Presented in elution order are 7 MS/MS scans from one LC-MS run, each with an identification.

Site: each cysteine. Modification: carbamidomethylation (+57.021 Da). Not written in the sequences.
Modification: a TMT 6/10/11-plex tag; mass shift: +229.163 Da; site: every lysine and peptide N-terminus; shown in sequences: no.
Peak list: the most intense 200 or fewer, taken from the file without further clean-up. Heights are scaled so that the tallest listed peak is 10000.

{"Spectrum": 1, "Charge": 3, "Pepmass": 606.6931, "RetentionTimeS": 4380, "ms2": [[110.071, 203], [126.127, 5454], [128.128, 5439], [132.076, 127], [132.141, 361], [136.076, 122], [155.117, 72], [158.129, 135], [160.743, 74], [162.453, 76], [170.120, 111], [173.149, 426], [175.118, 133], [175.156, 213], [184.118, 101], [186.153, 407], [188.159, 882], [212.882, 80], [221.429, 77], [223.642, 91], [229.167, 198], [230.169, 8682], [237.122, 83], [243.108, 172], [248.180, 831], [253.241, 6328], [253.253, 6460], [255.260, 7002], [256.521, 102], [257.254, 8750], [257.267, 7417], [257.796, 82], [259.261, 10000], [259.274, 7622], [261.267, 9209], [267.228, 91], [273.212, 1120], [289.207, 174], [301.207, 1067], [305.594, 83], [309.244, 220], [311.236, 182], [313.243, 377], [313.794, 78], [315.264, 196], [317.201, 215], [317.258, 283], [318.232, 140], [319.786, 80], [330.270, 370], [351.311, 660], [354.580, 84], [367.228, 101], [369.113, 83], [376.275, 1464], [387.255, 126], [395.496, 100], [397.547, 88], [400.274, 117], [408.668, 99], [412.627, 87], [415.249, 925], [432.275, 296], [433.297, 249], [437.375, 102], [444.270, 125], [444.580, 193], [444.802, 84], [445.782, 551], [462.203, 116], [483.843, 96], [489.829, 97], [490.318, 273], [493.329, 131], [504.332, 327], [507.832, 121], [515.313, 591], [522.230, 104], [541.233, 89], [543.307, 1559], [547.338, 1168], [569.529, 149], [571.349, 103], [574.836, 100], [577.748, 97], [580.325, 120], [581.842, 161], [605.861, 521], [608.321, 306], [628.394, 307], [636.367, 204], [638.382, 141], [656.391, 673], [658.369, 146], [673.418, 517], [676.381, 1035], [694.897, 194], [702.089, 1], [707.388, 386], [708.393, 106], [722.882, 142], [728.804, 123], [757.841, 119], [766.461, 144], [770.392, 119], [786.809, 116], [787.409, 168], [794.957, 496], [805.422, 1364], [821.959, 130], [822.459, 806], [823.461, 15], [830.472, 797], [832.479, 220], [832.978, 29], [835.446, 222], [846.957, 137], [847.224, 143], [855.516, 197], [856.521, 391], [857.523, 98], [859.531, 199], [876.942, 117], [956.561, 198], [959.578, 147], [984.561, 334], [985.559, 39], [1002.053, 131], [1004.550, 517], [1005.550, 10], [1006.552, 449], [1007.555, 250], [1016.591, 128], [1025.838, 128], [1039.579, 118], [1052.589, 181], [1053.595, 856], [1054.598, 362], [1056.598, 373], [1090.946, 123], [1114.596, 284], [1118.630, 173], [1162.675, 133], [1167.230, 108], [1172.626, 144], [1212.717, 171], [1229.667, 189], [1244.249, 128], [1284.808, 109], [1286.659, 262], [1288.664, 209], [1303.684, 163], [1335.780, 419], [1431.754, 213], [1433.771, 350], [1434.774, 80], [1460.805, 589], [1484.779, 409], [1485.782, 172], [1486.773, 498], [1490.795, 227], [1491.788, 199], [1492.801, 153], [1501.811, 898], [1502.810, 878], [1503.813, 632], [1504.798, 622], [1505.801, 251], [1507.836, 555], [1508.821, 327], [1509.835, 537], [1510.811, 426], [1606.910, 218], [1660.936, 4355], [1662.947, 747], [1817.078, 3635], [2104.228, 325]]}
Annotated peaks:
* 230.169 = whole tag
* 126.127 = reporter
* 128.128 = reporter
* 543.307 = b3
* 376.275 = y1
* 805.422 = y5
* 547.338 = y3
* 273.212 = a1
* 301.207 = b1
* 676.381 = y4
* 415.249 = b2
* 656.391 = b4
* 515.313 = a3
* 628.394 = a4
* 490.318 = y2
* 636.367 = b7++
* 787.409 = y5-H2O
* 581.842 = y6++
* 658.369 = y4-H2O
* 638.382 = y7++
* 1162.675 = y6
* 387.255 = a2
Proposed sequence: ANQLKEEGNK
Match confidence: very likely, 90%
Molecular formula: C70[13C]12H139N18[15N]3O24
Theoretical neutral mass: 1817.0615 Da
Matched intensity: 23%
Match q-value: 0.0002
Taxon: Mytilus galloprovincialis

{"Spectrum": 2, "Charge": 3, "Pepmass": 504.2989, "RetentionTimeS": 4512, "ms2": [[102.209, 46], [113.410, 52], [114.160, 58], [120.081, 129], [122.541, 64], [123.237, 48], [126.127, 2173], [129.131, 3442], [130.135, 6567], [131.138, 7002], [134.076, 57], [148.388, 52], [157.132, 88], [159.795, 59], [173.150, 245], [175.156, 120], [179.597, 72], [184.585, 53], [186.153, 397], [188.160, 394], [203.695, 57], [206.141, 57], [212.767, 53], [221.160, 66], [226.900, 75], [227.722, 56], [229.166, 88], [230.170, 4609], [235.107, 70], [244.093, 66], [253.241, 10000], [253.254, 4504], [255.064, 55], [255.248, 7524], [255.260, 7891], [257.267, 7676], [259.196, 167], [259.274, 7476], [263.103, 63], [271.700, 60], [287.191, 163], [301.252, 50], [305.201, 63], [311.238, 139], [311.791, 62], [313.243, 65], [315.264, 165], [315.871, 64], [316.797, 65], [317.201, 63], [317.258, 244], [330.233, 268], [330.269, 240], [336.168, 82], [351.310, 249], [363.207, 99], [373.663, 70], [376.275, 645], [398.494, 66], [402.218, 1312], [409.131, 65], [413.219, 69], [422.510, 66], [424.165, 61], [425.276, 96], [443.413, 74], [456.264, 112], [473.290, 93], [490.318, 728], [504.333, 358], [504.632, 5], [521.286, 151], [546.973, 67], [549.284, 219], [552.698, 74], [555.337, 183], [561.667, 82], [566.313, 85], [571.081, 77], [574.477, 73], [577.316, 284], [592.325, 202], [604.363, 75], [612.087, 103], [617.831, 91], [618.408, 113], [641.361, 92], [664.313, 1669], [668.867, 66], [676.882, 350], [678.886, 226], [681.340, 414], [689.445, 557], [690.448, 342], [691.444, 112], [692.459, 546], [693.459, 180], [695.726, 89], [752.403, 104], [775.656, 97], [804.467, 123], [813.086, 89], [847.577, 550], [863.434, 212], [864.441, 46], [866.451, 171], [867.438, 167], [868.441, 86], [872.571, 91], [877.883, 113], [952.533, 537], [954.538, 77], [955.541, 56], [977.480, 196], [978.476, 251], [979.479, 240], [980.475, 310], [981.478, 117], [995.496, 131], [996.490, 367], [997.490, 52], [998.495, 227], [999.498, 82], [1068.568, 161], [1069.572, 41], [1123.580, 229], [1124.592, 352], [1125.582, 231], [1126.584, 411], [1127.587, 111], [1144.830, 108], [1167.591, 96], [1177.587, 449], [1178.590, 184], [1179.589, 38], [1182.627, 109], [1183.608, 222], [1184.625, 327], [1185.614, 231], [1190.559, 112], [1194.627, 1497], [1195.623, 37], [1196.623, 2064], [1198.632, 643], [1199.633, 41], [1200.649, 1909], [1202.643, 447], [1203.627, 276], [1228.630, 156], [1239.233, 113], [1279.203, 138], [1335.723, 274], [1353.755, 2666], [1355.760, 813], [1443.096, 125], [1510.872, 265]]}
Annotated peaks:
* 131.138 = reporter
* 130.135 = reporter
* 230.170 = whole tag
* 129.131 = reporter
* 126.127 = reporter
* 664.313 = b4
* 402.218 = b2
* 490.318 = y2
* 376.275 = y1
* 847.577 = y3
* 1510.872 = precursor
* 549.284 = b3
* 555.337 = y5++
* 259.196 = a1
* 287.191 = b1
* 521.286 = a3
* 120.081 = immonium F
* 473.290 = y2-NH3
Proposed sequence: GDFDKNK
Match confidence: very likely, 90%
Molecular formula: C59[13C]12H114N13[15N]3O19
Theoretical neutral mass: 1509.8760 Da
Matched intensity: 29%
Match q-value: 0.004

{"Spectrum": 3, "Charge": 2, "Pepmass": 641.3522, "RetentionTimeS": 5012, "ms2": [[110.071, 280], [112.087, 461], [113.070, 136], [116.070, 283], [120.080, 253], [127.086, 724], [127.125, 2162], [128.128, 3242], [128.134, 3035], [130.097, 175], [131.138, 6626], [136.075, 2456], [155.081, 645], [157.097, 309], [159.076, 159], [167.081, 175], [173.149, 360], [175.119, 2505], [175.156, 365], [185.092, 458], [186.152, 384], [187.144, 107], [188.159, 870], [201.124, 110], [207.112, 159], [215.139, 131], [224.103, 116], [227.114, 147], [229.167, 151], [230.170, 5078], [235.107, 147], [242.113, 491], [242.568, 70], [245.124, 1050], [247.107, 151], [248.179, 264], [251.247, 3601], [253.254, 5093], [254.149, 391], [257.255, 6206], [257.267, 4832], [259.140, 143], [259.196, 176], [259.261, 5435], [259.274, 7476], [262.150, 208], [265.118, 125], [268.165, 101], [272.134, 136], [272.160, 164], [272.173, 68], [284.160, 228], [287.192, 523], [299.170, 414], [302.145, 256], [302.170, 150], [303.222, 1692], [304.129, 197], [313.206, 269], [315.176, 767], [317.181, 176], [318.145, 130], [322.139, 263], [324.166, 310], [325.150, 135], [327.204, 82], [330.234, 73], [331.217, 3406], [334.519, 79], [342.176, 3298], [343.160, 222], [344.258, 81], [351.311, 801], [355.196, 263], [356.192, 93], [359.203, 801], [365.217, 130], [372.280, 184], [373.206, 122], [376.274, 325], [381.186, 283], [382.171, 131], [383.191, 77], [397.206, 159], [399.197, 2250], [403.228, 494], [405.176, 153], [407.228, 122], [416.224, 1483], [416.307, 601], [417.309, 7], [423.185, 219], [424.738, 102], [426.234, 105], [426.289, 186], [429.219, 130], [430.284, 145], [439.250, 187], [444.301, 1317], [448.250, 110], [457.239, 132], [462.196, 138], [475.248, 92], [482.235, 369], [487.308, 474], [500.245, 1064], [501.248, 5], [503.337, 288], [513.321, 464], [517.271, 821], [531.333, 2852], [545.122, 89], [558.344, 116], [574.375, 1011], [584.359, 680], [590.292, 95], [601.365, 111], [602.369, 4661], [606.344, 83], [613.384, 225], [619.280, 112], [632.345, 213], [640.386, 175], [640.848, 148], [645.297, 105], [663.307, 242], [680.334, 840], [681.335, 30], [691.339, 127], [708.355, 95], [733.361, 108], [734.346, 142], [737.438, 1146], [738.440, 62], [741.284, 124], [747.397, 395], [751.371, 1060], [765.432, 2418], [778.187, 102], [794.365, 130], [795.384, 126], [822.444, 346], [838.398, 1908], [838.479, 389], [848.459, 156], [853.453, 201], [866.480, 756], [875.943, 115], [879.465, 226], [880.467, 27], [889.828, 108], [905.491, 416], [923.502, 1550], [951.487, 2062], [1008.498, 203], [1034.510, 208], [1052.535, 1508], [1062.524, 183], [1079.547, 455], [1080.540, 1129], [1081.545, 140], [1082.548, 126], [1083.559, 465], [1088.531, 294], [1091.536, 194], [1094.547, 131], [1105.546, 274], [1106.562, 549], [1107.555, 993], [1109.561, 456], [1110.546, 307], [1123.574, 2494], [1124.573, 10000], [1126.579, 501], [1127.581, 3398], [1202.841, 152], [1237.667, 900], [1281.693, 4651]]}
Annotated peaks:
* 131.138 = reporter
* 230.170 = whole tag
* 602.369 = b4
* 1281.693 = precursor
* 331.217 = b1
* 342.176 = y3-NH3
* 128.128 = reporter
* 128.134 = reporter
* 531.333 = b3
* 175.119 = y1
* 136.075 = immonium Y
* 765.432 = b5
* 399.197 = y4-NH3
* 127.125 = reporter
* 951.487 = y9
* 838.398 = y8
* 303.222 = a1
* 923.502 = b7
* 416.224 = y4
* 444.301 = b2
* 737.438 = a5
* 500.245 = y5-NH3
* 751.371 = y7
* 245.124 = y2-NH3
* 574.375 = a4
* 680.334 = y6
* 517.271 = y5
* 359.203 = y3
* 866.480 = b6
* 584.359 = b4-H2O
* 416.307 = a2
* 242.113 = internal GPS
* 513.321 = b3-H2O
* 112.087 = immonium R-NH3
* 905.491 = b7-H2O
* 254.149 = internal LSA-H2O
* 838.479 = a6
* 503.337 = a3
* 322.139 = internal SAY
* 663.307 = y6-NH3
* 343.160 = internal TGPS
* 423.185 = internal SAYT
* 632.345 = precursor-H2O++
* 262.150 = y2
* 304.129 = internal SAY-H2O
* 426.289 = b2-H2O
* 272.160 = internal LSA
* 259.140 = y5++
* 734.346 = y7-NH3
* 224.103 = internal GPS-H2O
* 733.361 = y7-H2O
* 738.440 = a5 M+1
* 681.335 = y6 M+1
* 417.309 = a2 M+1
* 501.248 = y5-NH3 M+1
Proposed sequence: TLSAYTGPSR
Match confidence: near certain, 99%
Molecular formula: C53[13C]4H93N14[15N]O18
Theoretical neutral mass: 1280.6928 Da
Matched intensity: 49%
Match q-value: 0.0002
Taxon: Mytilus galloprovincialis

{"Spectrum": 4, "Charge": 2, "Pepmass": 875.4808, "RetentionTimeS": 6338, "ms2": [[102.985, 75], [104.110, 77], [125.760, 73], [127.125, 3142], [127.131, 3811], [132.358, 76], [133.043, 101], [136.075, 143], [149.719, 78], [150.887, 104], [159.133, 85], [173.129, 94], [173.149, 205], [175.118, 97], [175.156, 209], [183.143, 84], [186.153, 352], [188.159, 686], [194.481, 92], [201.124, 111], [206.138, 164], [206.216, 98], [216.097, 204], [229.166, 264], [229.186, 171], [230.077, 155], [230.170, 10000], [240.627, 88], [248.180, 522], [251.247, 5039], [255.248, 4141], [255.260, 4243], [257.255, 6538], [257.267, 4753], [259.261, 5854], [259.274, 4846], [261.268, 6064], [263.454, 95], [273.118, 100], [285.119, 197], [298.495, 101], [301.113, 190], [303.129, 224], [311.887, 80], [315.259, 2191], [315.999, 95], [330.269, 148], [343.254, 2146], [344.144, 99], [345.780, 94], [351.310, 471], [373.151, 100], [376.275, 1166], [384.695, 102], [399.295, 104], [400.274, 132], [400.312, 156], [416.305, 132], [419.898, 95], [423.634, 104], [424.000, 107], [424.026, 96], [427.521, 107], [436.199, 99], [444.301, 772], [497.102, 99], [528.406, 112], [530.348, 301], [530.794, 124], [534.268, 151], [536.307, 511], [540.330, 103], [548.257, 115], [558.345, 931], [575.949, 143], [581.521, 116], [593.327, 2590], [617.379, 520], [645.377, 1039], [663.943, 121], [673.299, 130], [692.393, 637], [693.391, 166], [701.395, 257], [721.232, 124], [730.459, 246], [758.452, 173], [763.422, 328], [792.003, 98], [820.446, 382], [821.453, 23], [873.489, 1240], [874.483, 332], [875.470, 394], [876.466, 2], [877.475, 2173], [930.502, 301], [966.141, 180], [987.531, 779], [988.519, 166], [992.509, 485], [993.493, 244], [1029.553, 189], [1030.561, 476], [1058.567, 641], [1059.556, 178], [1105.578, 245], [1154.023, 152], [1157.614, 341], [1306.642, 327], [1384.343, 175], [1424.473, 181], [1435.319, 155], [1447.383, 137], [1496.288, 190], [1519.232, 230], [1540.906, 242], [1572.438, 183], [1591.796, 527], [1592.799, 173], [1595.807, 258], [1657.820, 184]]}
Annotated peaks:
* 230.170 = whole tag
* 127.131 = reporter
* 127.125 = reporter
* 593.327 = y3
* 315.259 = a1
* 877.475 = y7
* 343.254 = b1
* 873.489 = b6
* 376.275 = y1
* 645.377 = b4
* 558.345 = b3
* 987.531 = b8
* 444.301 = b2
* 1058.567 = b9
* 692.393 = y4
* 617.379 = a4
* 536.307 = y2
* 992.509 = y8
* 820.446 = y6
* 1157.614 = b10
* 763.422 = y5
* 1306.642 = y11
* 530.348 = a3
* 930.502 = b7
* 730.459 = a5
* 1105.578 = y9
* 303.129 = internal TNS
* 285.119 = internal TNS-H2O
* 301.113 = internal DGGA
* 758.452 = b5
* 693.391 = y4 M+1
* 230.077 = internal DGG
* 416.305 = a2
* 540.330 = b3-H2O
* 133.043 = immonium C(cam)
* 821.453 = y6 M+1
Proposed sequence: ITNSLDGGAVGCK
Match confidence: near certain, 99%
Molecular formula: C68[13C]8H130N18[15N]2O24S
Theoretical neutral mass: 1748.9497 Da
Matched intensity: 41%
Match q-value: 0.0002
Taxon: Mytilus galloprovincialis

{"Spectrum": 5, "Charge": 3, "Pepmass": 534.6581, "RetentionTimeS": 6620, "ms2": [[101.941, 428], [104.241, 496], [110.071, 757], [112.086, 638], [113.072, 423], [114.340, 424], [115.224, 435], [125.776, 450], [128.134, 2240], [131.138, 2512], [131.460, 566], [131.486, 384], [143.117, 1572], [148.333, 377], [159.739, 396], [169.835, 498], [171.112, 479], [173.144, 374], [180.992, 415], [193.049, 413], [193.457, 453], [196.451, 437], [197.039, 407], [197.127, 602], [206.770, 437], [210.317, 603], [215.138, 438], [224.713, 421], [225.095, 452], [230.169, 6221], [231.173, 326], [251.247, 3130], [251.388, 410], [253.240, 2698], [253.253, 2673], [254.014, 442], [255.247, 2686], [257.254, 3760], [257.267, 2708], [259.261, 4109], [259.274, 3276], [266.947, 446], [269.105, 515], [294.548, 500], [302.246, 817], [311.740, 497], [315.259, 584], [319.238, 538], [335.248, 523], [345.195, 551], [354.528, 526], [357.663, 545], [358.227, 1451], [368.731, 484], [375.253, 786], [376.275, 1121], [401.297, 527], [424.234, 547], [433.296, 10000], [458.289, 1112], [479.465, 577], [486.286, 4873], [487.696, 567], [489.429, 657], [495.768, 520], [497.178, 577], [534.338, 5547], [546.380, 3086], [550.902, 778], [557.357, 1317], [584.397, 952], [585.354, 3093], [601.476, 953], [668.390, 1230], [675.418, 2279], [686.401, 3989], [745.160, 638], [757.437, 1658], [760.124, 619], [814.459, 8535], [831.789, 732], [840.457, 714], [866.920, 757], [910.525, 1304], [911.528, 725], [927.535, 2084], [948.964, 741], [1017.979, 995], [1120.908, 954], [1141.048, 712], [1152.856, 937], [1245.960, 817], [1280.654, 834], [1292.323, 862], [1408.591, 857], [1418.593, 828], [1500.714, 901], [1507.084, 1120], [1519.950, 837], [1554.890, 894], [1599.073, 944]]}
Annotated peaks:
* 433.296 = y2
* 814.459 = b6
* 230.169 = whole tag
* 486.286 = b2
* 686.401 = b4
* 585.354 = b3
* 546.380 = y3
* 131.138 = reporter
* 675.418 = y4
* 128.134 = reporter
* 927.535 = b7
* 757.437 = b5
* 358.227 = b1
* 557.357 = a3
* 910.525 = b7-NH3
* 668.390 = b4-H2O
* 376.275 = y1
* 458.289 = a2
* 911.528 = b7-NH3 M+1
* 231.173 = whole tag M+1
Proposed sequence: QQVTAGLELGK
Match confidence: near certain, 99%
Molecular formula: C65[13C]8H126N16[15N]2O21
Theoretical neutral mass: 1600.9554 Da
Matched intensity: 44%
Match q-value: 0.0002
Taxon: Mytilus galloprovincialis

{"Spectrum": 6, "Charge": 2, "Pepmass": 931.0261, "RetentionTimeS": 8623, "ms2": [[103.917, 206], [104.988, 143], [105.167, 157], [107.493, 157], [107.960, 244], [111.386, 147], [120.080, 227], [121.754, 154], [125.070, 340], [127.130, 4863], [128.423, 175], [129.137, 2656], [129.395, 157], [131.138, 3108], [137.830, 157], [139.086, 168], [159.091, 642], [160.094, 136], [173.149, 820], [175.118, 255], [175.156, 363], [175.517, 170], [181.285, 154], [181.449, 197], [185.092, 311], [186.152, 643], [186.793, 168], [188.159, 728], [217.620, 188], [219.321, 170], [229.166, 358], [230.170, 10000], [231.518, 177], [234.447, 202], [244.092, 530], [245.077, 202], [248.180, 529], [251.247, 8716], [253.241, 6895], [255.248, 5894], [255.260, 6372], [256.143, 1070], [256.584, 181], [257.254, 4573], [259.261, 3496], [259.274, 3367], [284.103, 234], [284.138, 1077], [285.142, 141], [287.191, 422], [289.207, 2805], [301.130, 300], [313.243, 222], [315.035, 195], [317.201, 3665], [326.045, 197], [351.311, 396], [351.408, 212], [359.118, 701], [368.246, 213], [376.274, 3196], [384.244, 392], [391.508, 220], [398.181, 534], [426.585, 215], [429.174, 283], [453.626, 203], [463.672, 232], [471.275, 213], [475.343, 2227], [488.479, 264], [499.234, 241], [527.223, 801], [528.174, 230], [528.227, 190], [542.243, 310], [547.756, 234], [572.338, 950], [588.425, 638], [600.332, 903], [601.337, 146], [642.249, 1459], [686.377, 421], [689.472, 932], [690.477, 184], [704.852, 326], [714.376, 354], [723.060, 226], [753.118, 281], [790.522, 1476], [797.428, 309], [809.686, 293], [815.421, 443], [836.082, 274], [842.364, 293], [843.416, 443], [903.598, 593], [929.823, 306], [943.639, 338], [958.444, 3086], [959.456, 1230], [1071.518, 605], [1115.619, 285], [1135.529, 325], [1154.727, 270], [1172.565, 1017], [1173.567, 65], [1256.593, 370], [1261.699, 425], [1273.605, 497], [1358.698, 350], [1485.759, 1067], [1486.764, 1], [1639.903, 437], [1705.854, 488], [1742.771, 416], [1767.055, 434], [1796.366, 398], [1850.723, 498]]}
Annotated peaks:
* 230.170 = whole tag
* 127.130 = reporter
* 317.201 = b1
* 376.274 = y1
* 131.138 = reporter
* 958.444 = b6
* 289.207 = a1
* 129.137 = reporter
* 475.343 = y2
* 790.522 = y5
* 642.249 = internal PWNED
* 1485.759 = b11
* 1172.565 = b8
* 572.338 = a3
* 689.472 = y4
* 600.332 = b3
* 527.223 = internal PWNE
* 359.118 = internal NED
* 159.091 = immonium W
* 588.425 = y3
* 1071.518 = b7
* 903.598 = y6
* 398.181 = internal PWN
* 1273.605 = b9
* 843.416 = b5
* 815.421 = a5
* 1261.699 = y9
* 686.377 = a4
* 1256.593 = b9-NH3
* 714.376 = b4
* 528.227 = internal PWNE M+1
* 690.477 = y4 M+1
* 601.337 = b3 M+1
* 160.094 = immonium W M+1
* 1173.567 = b8 M+1
* 1486.764 = b11 M+1
Proposed sequence: SPWNEDITTIVK
Match confidence: near certain, 99%
Molecular formula: C79[13C]8H139N17[15N]2O25
Theoretical neutral mass: 1860.0399 Da
Matched intensity: 45%
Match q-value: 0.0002
Taxon: Mytilus galloprovincialis

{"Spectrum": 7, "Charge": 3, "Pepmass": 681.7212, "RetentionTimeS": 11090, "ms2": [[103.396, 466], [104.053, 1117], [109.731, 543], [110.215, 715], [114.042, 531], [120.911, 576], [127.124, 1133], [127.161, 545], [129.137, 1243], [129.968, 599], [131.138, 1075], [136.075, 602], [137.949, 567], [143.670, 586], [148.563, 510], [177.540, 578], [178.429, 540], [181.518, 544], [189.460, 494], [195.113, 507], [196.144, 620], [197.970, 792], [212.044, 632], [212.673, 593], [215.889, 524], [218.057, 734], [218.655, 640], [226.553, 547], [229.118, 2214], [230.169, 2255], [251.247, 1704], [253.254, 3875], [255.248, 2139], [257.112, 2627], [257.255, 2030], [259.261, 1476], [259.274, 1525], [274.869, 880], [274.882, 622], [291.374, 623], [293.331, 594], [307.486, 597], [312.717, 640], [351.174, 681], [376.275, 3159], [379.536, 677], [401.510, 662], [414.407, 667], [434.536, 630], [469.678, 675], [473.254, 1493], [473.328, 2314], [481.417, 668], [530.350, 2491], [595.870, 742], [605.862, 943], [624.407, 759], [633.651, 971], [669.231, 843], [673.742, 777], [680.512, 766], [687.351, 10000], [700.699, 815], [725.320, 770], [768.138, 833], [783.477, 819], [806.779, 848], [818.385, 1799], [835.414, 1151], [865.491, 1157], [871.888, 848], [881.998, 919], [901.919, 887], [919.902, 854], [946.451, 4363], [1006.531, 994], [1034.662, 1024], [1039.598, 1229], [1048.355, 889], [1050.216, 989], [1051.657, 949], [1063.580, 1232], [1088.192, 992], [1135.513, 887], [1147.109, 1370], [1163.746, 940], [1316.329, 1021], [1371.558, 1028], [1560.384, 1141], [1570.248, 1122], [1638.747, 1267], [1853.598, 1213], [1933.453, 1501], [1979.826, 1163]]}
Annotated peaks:
* 687.351 = b4
* 946.451 = b6
* 376.275 = y1
* 530.350 = y3
* 473.328 = y2
* 230.169 = whole tag
* 818.385 = b5
* 473.254 = b2
* 129.137 = reporter
* 127.124 = reporter
* 104.053 = immonium M
* 131.138 = reporter
Proposed sequence: NEVDMQILDLLGPK
Match confidence: near certain, 99%
Molecular formula: C85[13C]8H157N19[15N]2O27S
Theoretical neutral mass: 2042.1488 Da
Matched intensity: 30%
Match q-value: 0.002
Taxon: Mytilus galloprovincialis

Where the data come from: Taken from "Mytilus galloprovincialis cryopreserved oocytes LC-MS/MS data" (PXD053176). The sample is from Mytilus galloprovincialis. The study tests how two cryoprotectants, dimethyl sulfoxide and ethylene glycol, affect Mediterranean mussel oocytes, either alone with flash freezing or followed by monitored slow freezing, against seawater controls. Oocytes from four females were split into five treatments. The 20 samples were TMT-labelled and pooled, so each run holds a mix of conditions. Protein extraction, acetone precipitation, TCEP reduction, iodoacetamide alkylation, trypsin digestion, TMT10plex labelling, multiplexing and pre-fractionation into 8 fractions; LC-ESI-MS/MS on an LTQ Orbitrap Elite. Experimental condition: material: oocytes; multiplexed conditions: seawater control, DMSO 1.5 M, ethylene glycol 1.5 M, each cryoprotectant with flash freezing or monitored slow freezing; fraction: 5. Digestion of the proteins employed trypsin. The instrument was LTQ Orbitrap Elite.